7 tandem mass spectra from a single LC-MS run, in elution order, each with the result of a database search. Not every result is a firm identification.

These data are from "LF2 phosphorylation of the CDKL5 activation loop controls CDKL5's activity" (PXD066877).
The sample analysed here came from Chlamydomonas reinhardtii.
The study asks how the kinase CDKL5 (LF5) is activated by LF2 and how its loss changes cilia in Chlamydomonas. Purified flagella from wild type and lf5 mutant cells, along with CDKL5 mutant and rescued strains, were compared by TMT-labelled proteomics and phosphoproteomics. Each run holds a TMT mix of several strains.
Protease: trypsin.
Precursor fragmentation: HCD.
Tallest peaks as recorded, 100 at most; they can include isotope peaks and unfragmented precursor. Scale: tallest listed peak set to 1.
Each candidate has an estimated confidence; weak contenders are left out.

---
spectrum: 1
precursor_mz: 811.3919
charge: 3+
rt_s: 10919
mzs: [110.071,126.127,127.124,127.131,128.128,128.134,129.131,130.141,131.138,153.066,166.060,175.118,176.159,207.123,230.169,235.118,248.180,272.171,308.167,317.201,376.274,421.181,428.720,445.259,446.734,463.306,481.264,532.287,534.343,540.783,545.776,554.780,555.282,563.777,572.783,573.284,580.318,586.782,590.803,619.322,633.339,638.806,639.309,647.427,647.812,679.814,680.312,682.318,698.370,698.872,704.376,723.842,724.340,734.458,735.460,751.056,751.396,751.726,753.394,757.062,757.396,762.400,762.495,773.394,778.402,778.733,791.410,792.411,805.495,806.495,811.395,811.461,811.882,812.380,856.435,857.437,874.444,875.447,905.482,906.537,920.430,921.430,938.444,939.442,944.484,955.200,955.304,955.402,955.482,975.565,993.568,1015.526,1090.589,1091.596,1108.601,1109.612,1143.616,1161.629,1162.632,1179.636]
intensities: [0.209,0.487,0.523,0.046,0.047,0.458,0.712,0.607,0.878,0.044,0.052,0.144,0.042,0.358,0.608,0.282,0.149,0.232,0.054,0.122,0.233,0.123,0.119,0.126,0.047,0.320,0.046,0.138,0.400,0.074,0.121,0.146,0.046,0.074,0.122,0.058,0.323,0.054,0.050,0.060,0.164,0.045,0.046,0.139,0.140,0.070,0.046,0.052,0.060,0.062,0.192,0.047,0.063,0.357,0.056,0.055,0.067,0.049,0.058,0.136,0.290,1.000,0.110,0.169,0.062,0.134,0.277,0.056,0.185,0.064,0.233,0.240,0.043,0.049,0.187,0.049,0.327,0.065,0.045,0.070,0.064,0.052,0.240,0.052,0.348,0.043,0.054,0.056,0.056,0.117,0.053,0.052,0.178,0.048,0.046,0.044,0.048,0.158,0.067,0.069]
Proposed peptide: (+229.16)-SQSTASM(+15.99)PHADS(+79.97)TASLASK(+229.16) selected as M+1, good
Molecular formula: C91[13C]8H166N25[15N]2O39PS; Share of listed intensity explained: 60%; Backbone bonds with an ion: 16 of 18; Organism: Chlamydomonas reinhardtii
Peak labels: {"110.071": "immonium H", "126.127": "reporter ion", "127.124": "reporter ion", "127.131": "reporter ion", "128.128": "reporter ion", "128.134": "reporter ion", "129.131": "reporter ion", "130.141": "reporter ion", "131.138": "reporter ion", "230.169": "tag ion", "317.201": "b(1)", "376.274": "y(1)", "421.181": "internal-PHAD", "445.259": "b(2)", "463.306": "y(2)", "532.287": "b(3)", "534.343": "y(3)", "586.782": "b(9)++", "633.339": "b(4)", "647.427": "y(4)", "679.814": "b(11)++", "680.312": "b(11)++ iso1", "698.370": "y(12)-H3PO4++", "698.872": "y(12)-H3PO4++ iso1", "704.376": "b(5)", "734.458": "y(5)", "735.460": "y(5) iso1", "773.394": "b(6)-H2O", "778.402": "prec-H3PO4+++", "778.733": "prec-H3PO4+++ iso1", "791.410": "b(6)", "792.411": "b(6) iso1", "805.495": "y(6)", "806.495": "y(6) iso1", "874.444": "b(7)-CH4SO", "875.447": "b(7)-CH4SO iso1", "906.537": "y(7)", "920.430": "b(7)-H2O", "921.430": "b(7)-H2O iso1", "938.444": "b(7)", "939.442": "b(7) iso1", "975.565": "y(8)-H3PO4", "1090.589": "y(9)-H3PO4", "1091.596": "y(9)-H3PO4 iso1", "1161.629": "y(10)-H3PO4", "1162.632": "y(10)-H3PO4 iso1"}

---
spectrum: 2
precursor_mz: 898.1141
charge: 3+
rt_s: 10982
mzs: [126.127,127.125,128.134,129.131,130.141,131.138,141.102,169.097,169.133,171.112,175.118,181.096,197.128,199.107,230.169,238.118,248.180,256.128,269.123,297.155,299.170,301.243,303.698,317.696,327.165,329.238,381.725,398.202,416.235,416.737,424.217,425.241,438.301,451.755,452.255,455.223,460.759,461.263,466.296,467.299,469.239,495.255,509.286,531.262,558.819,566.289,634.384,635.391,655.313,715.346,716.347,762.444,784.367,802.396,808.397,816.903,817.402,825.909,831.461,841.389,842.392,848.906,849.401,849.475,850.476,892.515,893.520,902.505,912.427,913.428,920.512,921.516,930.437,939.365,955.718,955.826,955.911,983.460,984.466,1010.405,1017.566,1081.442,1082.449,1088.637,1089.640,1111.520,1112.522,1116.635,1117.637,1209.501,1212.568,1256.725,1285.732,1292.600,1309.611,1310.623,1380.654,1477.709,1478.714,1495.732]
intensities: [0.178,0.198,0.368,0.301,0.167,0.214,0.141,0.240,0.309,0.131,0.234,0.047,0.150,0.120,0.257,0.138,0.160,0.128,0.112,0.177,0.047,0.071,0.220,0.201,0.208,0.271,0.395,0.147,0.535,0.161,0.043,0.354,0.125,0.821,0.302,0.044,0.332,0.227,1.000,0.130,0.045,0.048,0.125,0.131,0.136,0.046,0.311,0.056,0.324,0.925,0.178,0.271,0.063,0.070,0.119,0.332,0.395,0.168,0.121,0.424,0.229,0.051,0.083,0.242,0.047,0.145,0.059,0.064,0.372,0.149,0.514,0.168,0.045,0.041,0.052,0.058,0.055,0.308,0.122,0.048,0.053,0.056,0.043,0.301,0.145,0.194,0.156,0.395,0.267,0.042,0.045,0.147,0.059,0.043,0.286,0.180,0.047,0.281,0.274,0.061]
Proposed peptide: (+229.16)-VHPAQSAPVPAPTGAAAGS(+79.97)PSGGGGQR selected as M+1, firm
Molecular formula: C108[13C]4H181N35[15N]O39P; Share of listed intensity explained: 88%; Backbone bonds with an ion: 15 of 26; Organism: Chlamydomonas reinhardtii
Peak labels: {"126.127": "reporter ion", "127.125": "reporter ion", "128.134": "reporter ion", "129.131": "reporter ion", "130.141": "reporter ion", "131.138": "reporter ion", "141.102": "internal-PA-CO", "169.097": "internal-PA", "169.133": "internal-PV-CO", "171.112": "internal-PT-CO", "175.118": "y(1)", "181.096": "internal-PT-H2O", "197.128": "internal-PV", "199.107": "internal-PT", "230.169": "tag ion", "238.118": "internal-SAP-H2O", "256.128": "internal-SAP", "297.155": "internal-PAQ", "301.243": "a(1)", "317.696": "b(4)++", "327.165": "internal-APTG", "329.238": "b(1)", "381.725": "b(5)++", "398.202": "internal-PTGAA", "416.235": "b(6)-H2O++", "416.737": "b(6)-H2O++ iso1", "424.217": "internal-PAPTG", "425.241": "b(6)++", "438.301": "a(2)", "451.755": "b(7)-H2O++", "452.255": "b(7)-H2O++ iso1", "455.223": "internal-PAQSA", "460.759": "b(7)++", "461.263": "b(7)++ iso1", "466.296": "b(2)", "467.299": "b(2) iso1", "469.239": "internal-PTGAAA", "495.255": "internal-PAPTGA", "509.286": "b(8)++", "531.262": "y(6)", "558.819": "b(9)++", "634.384": "b(4)", "635.391": "b(4) iso1", "655.313": "y(16)-H3PO4++", "715.346": "y(8)", "716.347": "y(8) iso1", "762.444": "b(5)", "784.367": "y(9)-H3PO4", "831.461": "b(6)-H2O", "841.389": "y(10)-H3PO4", "842.392": "y(10)-H3PO4 iso1", "849.475": "b(6)", "850.476": "b(6) iso1", "892.515": "a(7)", "893.520": "a(7) iso1", "902.505": "b(7)-H2O", "912.427": "y(11)-H3PO4", "913.428": "y(11)-H3PO4 iso1", "920.512": "b(7)", "921.516": "b(7) iso1", "939.365": "y(10)", "983.460": "y(12)-H3PO4", "984.466": "y(12)-H3PO4 iso1", "1010.405": "y(11)", "1017.566": "b(8)", "1081.442": "y(12)", "1082.449": "y(12) iso1", "1088.637": "a(9)", "1089.640": "a(9) iso1", "1111.520": "y(14)-H3PO4", "1112.522": "y(14)-H3PO4 iso1", "1116.635": "b(9)", "1117.637": "b(9) iso1", "1209.501": "y(14)", "1212.568": "y(15)-H3PO4", "1309.611": "y(16)-H3PO4", "1310.623": "y(16)-H3PO4 iso1", "1380.654": "y(17)-H3PO4", "1477.709": "y(18)-H3PO4", "1478.714": "y(18)-H3PO4 iso1"}

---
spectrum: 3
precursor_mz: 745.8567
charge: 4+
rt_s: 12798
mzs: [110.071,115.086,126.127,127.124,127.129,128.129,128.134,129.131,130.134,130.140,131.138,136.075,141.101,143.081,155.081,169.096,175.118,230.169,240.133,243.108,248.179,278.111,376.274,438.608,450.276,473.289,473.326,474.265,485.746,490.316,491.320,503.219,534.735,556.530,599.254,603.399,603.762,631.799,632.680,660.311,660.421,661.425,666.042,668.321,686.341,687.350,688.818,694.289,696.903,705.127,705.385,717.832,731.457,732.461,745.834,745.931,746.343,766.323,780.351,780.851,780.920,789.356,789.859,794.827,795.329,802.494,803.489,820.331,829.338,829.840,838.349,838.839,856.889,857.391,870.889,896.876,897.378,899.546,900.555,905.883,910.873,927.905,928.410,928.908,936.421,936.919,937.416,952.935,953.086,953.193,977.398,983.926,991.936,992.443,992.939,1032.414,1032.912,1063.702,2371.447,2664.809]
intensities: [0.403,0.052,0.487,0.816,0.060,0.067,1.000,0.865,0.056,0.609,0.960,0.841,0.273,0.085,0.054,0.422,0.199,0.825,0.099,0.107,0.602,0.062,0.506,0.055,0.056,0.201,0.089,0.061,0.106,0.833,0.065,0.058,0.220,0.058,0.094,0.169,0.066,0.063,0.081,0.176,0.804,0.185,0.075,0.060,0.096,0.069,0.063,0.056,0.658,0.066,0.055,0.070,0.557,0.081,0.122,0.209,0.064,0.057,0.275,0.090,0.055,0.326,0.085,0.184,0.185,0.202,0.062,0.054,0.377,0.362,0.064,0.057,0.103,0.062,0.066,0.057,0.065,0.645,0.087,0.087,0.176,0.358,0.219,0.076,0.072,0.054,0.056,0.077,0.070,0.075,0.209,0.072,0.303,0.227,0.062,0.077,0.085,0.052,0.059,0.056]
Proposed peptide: (+229.16)-GAAS(+79.97)NRSDEYGGGGSYNQPAAGLNK(+229.16) selected as M+1, fair; or (+229.16)-GAASNRS(+79.97)DEYGGGGSYNQPAAGLNK(+229.16) selected as M+1, speculative
Too few site-determining ions to place the modification firmly.
Organism: Chlamydomonas reinhardtii
Peak labels (first sequence): {"115.086": "internal-AA-CO", "126.127": "reporter ion", "127.124": "reporter ion", "127.129": "reporter ion", "128.129": "reporter ion", "128.134": "reporter ion", "129.131": "reporter ion", "130.134": "reporter ion", "130.140": "reporter ion", "131.138": "reporter ion", "136.075": "immonium Y", "141.101": "internal-PA-CO", "143.081": "internal-AA", "169.096": "internal-PA", "230.169": "tag ion", "240.133": "internal-PAA", "243.108": "internal-NQ", "278.111": "internal-YN", "376.274": "y(1)", "450.276": "y(7)++", "473.289": "y(2)-NH3", "485.746": "b(8)-H3PO4++", "490.316": "y(2)", "491.320": "y(2) iso1", "503.219": "internal-YNQP", "534.735": "b(8)++", "599.254": "b(9)++", "603.399": "y(3)", "631.799": "b(10)-H3PO4++", "660.311": "b(11)-H3PO4++", "660.421": "y(4)", "661.425": "y(4) iso1", "688.818": "b(12)-H3PO4++", "731.457": "y(5)", "732.461": "y(5) iso1", "766.323": "b(13)++", "789.356": "b(15)-H3PO4++", "789.859": "b(15)-H3PO4++ iso1", "794.827": "b(14)++", "795.329": "b(14)++ iso1", "802.494": "y(6)", "829.338": "b(15)-H2O++", "829.840": "b(15)-H2O++ iso1", "838.349": "b(15)++", "870.889": "b(16)-H3PO4++", "899.546": "y(7)", "900.555": "y(7) iso1", "910.873": "b(16)-H2O++", "927.905": "b(17)-H3PO4++", "928.410": "b(17)-H3PO4++ iso1", "928.908": "b(17)-H3PO4++ iso2", "991.936": "b(18)-H3PO4++", "992.443": "b(18)-H3PO4++ iso1", "992.939": "b(18)-H3PO4++ iso2", "1032.414": "b(18)-NH3++", "1032.912": "b(18)-NH3++ iso1"}

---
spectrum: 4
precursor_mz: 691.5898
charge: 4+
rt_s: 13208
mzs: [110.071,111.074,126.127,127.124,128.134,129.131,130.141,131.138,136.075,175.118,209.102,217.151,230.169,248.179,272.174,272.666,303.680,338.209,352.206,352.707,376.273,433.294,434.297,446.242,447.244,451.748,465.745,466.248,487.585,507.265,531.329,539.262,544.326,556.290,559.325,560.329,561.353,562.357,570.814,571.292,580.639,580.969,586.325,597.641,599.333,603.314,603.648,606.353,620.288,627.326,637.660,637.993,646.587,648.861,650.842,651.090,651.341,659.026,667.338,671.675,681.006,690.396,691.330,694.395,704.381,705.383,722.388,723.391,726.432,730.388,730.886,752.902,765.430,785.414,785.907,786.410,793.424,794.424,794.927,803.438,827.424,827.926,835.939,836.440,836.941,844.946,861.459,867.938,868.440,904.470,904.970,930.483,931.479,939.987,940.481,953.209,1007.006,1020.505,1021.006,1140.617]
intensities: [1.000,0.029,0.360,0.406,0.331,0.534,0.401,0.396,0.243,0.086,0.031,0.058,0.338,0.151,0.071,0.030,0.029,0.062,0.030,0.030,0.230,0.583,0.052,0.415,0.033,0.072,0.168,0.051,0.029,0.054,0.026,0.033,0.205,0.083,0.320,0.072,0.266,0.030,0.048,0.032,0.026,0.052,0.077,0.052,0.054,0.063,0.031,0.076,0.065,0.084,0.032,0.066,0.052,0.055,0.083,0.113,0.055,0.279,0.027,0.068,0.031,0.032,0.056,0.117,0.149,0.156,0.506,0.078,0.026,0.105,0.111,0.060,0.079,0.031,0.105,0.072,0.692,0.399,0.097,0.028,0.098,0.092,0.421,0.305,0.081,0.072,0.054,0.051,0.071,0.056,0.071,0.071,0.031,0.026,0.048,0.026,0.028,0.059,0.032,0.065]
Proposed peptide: (+229.16)-TDLYAHM(+15.99)QYRPLS(+79.97)NGEQGK(+229.16) selected as M+1, firm
Molecular formula: C111[13C]8H187N30[15N]2O39PS; Share of listed intensity explained: 69%; Backbone bonds with an ion: 11 of 18; Organism: Chlamydomonas reinhardtii
Peak labels: {"110.071": "immonium H", "111.074": "immonium H iso1", "126.127": "reporter ion", "127.124": "reporter ion", "128.134": "reporter ion", "129.131": "reporter ion", "130.141": "reporter ion", "131.138": "reporter ion", "136.075": "immonium Y", "209.102": "internal-AH", "217.151": "y(2)++", "230.169": "tag ion", "272.666": "y(3)-NH3++", "376.273": "y(1)", "433.294": "y(2)", "434.297": "y(2) iso1", "446.242": "b(2)", "447.244": "b(2) iso1", "465.745": "b(6)++", "466.248": "b(6)++ iso1", "531.329": "a(3)", "539.262": "b(7)++", "544.326": "y(3)-NH3", "559.325": "b(3)", "560.329": "b(3) iso1", "561.353": "y(3)", "562.357": "y(3) iso1", "570.814": "y(9)-H3PO4++", "648.861": "y(10)-H3PO4++", "694.395": "a(4)", "704.381": "b(4)-H2O", "705.383": "b(4)-H2O iso1", "722.388": "b(4)", "723.391": "b(4) iso1", "730.388": "y(5)-NH3", "765.430": "a(5)", "793.424": "b(5)", "794.424": "b(5) iso1", "861.459": "y(6)", "867.938": "b(12)++", "868.440": "b(12)++ iso1", "930.483": "b(6)", "931.479": "b(6) iso1", "1140.617": "y(9)-H3PO4"}

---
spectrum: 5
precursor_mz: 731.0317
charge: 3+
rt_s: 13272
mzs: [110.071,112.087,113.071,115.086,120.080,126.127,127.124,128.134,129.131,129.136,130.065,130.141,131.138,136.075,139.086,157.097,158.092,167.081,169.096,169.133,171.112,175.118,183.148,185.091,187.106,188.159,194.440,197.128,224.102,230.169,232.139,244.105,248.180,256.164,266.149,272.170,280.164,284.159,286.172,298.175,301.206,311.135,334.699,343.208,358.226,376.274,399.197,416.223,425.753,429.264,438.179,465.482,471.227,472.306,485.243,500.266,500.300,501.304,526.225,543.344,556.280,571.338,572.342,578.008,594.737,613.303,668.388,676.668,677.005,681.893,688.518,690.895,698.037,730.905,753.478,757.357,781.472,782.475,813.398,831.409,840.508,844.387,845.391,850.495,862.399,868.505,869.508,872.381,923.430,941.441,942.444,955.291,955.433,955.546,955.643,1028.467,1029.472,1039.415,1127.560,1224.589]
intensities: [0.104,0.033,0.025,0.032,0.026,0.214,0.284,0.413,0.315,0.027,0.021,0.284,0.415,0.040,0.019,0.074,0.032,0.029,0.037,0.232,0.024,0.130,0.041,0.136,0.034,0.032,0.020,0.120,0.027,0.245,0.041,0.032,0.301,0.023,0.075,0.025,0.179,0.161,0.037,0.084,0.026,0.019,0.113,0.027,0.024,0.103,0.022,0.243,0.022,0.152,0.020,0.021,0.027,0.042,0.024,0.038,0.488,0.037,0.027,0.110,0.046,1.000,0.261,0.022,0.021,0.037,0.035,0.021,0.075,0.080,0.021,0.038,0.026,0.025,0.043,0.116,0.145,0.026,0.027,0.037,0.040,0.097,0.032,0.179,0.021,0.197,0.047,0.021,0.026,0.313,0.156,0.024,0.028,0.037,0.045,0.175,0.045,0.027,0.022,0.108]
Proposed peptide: (+229.16)-AGAAAPLSPVSPSGSGAS(+79.97)PSGR selected as M+1, firm
Molecular formula: C86[13C]4H150N26[15N]O34P; Share of listed intensity explained: 81%; Backbone bonds with an ion: 12 of 21; Organism: Chlamydomonas reinhardtii
Peak labels: {"112.087": "immonium R-NH3", "126.127": "reporter ion", "127.124": "reporter ion", "128.134": "reporter ion", "129.131": "reporter ion", "129.136": "reporter ion", "130.141": "reporter ion", "131.138": "reporter ion", "157.097": "internal-SP-CO", "158.092": "y(1)-NH3", "167.081": "internal-SP-H2O", "169.096": "internal-AP", "169.133": "internal-PV-CO", "175.118": "y(1)", "185.091": "internal-SP", "187.106": "internal-VS", "197.128": "internal-PV", "230.169": "tag ion", "232.139": "y(2)", "266.149": "internal-SPV-H2O", "280.164": "internal-PLS-H2O", "284.159": "internal-SPV", "298.175": "internal-PLS", "301.206": "b(1)", "358.226": "b(2)", "399.197": "y(4)-NH3", "416.223": "y(4)", "429.264": "b(3)", "471.227": "y(11)-H3PO4++", "472.306": "a(4)", "485.243": "y(5)-H3PO4", "500.300": "b(4)", "501.304": "b(4) iso1", "543.344": "a(5)", "556.280": "y(6)-H3PO4", "571.338": "b(5)", "572.342": "b(5) iso1", "613.303": "y(7)-H3PO4", "668.388": "b(6)", "698.037": "prec-H3PO4+++", "753.478": "a(7)", "757.357": "y(9)-H3PO4", "781.472": "b(7)", "782.475": "b(7) iso1", "840.508": "a(8)", "844.387": "y(10)-H3PO4", "845.391": "y(10)-H3PO4 iso1", "850.495": "b(8)-H2O", "868.505": "b(8)", "869.508": "b(8) iso1", "941.441": "y(11)-H3PO4", "942.444": "y(11)-H3PO4 iso1", "1028.467": "y(12)-H3PO4", "1029.472": "y(12)-H3PO4 iso1", "1039.415": "y(11)", "1224.589": "y(14)-H3PO4"}

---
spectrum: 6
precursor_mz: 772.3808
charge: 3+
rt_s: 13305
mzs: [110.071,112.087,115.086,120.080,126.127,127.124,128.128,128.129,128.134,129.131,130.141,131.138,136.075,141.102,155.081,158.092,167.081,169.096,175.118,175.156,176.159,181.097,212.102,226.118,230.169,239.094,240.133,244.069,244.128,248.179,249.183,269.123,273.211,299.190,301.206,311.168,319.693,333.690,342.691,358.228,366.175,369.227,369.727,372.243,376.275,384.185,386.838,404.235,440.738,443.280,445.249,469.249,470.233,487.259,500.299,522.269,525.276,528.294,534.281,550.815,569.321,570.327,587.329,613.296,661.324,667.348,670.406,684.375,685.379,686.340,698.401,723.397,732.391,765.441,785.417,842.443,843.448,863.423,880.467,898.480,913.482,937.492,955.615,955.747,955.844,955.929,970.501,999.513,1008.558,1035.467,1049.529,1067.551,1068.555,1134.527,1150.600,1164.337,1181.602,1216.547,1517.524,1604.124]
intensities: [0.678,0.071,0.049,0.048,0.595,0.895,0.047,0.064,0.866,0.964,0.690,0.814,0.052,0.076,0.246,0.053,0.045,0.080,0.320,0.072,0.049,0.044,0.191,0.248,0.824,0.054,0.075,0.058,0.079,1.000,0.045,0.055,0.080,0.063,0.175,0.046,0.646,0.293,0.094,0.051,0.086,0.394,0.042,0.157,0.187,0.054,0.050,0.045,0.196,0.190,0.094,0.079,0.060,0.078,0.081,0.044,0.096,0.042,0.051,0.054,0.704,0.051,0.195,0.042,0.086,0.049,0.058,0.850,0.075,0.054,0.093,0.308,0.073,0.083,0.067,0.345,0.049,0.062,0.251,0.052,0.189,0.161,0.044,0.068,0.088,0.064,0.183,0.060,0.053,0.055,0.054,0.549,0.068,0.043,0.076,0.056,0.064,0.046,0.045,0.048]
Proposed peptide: (+229.16)-AAAGS(+79.97)PVN(+0.98)GVNPGAGTPAAAAAGR, good
Molecular formula: C91[13C]4H157N29[15N]O35P; Share of listed intensity explained: 64%; Backbone bonds with an ion: 16 of 23; Organism: Chlamydomonas reinhardtii
Peak labels: {"112.087": "immonium R-NH3", "126.127": "reporter ion", "127.124": "reporter ion", "128.128": "reporter ion", "128.129": "reporter ion", "128.134": "reporter ion", "129.131": "reporter ion", "130.141": "reporter ion", "131.138": "reporter ion", "158.092": "y(1)-NH3", "175.118": "y(1)", "226.118": "internal-PGA", "230.169": "tag ion", "240.133": "internal-PAA", "269.123": "internal-NPG", "273.211": "a(1)", "301.206": "b(1)", "311.168": "internal-VNP", "342.691": "y(8)++", "372.243": "b(2)", "384.185": "internal-PGAGT", "443.280": "b(3)", "445.249": "y(5)", "500.299": "b(4)", "525.276": "y(13)-H2O++", "534.281": "y(13)++", "569.321": "b(5)-H3PO4", "570.327": "b(5)-H3PO4 iso1", "587.329": "y(7)", "667.348": "y(8)-NH3", "684.375": "y(8)", "685.379": "y(8) iso1", "765.441": "b(7)-H3PO4", "785.417": "y(9)", "842.443": "y(10)", "843.448": "y(10) iso1", "863.423": "b(7)", "880.467": "b(8)-H3PO4", "913.482": "y(11)", "937.492": "b(9)-H3PO4", "970.501": "y(12)", "1035.467": "b(9)", "1067.551": "y(13)", "1068.555": "y(13) iso1", "1134.527": "b(10)", "1150.600": "b(11)-H3PO4", "1181.602": "y(14)"}

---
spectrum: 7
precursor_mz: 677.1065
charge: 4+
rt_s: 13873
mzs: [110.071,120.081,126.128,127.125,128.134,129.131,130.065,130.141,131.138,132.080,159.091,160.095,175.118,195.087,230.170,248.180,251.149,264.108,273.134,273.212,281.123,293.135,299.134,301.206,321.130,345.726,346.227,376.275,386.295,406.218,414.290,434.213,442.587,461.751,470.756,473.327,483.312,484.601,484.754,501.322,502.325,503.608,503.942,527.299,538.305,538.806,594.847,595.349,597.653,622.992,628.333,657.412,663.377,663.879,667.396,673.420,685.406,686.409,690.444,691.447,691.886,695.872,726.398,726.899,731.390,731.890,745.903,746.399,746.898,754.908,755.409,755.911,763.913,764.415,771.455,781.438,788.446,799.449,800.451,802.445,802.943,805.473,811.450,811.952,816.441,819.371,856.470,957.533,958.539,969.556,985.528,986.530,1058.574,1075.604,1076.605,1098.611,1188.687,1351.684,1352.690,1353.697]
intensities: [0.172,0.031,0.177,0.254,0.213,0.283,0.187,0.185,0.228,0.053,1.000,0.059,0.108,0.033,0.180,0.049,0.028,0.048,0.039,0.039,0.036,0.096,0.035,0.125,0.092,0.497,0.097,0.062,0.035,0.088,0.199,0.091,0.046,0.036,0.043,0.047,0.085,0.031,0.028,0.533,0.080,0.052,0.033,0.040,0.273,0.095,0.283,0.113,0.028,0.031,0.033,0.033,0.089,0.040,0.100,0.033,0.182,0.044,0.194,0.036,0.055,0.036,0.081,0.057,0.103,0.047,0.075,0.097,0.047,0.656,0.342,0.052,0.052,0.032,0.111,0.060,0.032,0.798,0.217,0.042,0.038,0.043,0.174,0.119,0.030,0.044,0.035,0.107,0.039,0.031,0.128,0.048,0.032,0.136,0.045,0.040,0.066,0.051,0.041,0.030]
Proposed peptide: (+229.16)-ALSPSNWLGS(+79.97)GHLGNVDTGK(+229.16)R selected as M+1, firm
Molecular formula: C109[13C]8H189N32[15N]2O37P; Share of listed intensity explained: 83%; Backbone bonds with an ion: 14 of 20; Organism: Chlamydomonas reinhardtii
Peak labels: {"110.071": "immonium H", "126.128": "reporter ion", "127.125": "reporter ion", "128.134": "reporter ion", "129.131": "reporter ion", "130.141": "reporter ion", "131.138": "reporter ion", "159.091": "immonium W", "160.095": "immonium W iso1", "175.118": "y(1)", "195.087": "internal-GH", "230.170": "tag ion", "251.149": "internal-HL", "273.212": "a(1)", "281.123": "internal-PSN-H2O", "299.134": "internal-PSN", "301.206": "b(1)", "345.726": "y(4)++", "346.227": "y(4)++ iso1", "386.295": "a(2)", "414.290": "b(2)", "442.587": "y(10)+++", "473.327": "a(3)", "483.312": "b(3)-H2O", "501.322": "b(3)", "502.325": "b(3) iso1", "538.305": "y(8)++", "538.806": "y(8)++ iso1", "594.847": "y(9)++", "595.349": "y(9)++ iso1", "657.412": "a(5)", "663.377": "y(10)++", "663.879": "y(10)++ iso1", "667.396": "b(5)-H2O", "673.420": "y(4)-NH3", "685.406": "b(5)", "686.409": "b(5) iso1", "690.444": "y(4)", "691.447": "y(4) iso1", "691.886": "y(11)++", "726.398": "y(12)-H3PO4++", "726.899": "y(12)-H3PO4++ iso1", "754.908": "y(13)-H3PO4++", "755.409": "y(13)-H3PO4++ iso1", "755.911": "y(13)-H3PO4++ iso2", "771.455": "a(6)", "781.438": "b(6)-H2O", "788.446": "y(5)-NH3", "799.449": "b(6)", "800.451": "b(6) iso1", "805.473": "y(5)", "811.450": "y(14)-H3PO4++", "811.952": "y(14)-H3PO4++ iso1", "957.533": "a(7)", "958.539": "a(7) iso1", "985.528": "b(7)", "986.530": "b(7) iso1", "1058.574": "y(8)-NH3", "1075.604": "y(8)", "1076.605": "y(8) iso1", "1098.611": "b(8)", "1188.687": "y(9)", "1352.690": "prec++"}